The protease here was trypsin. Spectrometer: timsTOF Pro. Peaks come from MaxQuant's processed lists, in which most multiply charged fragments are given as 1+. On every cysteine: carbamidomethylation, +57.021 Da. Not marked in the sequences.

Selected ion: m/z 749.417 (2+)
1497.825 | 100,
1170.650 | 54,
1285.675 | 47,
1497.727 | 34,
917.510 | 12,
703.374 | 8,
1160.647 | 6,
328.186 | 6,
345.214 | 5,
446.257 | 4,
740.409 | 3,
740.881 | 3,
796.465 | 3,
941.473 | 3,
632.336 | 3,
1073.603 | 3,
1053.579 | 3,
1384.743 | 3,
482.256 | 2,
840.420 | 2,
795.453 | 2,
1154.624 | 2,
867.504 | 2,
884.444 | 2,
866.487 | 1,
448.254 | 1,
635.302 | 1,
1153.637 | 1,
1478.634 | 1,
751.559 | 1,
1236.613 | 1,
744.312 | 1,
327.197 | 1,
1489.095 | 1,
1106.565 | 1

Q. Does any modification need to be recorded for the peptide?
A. Yes - hydroxyisobutyrylation on K7.

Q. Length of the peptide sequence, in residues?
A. 13 residues long.

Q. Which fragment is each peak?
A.
345.21	y3
446.26	y4
632.34	y5
703.37	y6
917.51	y7
1073.60	y9
1170.65	y10
1285.68	y11
1384.74	y12
328.19	b3
482.26	b5
795.45	b7
866.49	b8
1153.64	b10
327.20	y3-H2O
740.41	parent-H2O²⁺
1497.83	parent

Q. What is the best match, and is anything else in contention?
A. LVDPGVK[hydroxyisobutyryl]AWTPTK (90%)

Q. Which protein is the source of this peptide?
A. Signal recognition particle subunit SRP54 (Srp54, P14576), residues 86 to 98; number of other genes with the same peptide: 2.

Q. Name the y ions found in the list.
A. y3, y4, y5, y6, y7, y9, y10, y11 and y12.

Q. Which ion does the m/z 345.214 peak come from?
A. The peak at m/z 345.214 is the ion y3, which here means the last 3 residues (PTK), charge 1+.